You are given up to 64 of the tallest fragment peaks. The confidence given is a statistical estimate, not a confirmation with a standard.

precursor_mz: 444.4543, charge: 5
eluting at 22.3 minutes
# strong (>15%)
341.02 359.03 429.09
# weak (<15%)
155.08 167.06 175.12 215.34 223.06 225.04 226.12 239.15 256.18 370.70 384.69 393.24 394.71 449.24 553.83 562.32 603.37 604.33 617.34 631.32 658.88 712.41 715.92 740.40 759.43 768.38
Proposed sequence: VRHPGGPSPQVNHLKRPVSR (90%)
Modifications: none; Theoretical neutral mass: 2217.2355 Da; Explained intensity: 15%; Neutral mass: 2217.235 Da
Explained peaks:
ion	m/z
y1	175.12
y9 2+	553.83
y10 2+	603.37
y12 2+	715.92
b2	256.18
b3	393.24
b6	604.33
b8 2+	394.71
y11-NH3 2+	658.88
b2-NH3	239.15

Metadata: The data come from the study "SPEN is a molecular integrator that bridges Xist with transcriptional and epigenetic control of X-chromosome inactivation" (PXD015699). The biological source of the sample is Mus musculus. Digestion protease: trypsin. Spectra were acquired by HCD fragmentation; the instrument was Q Exactive HF-X.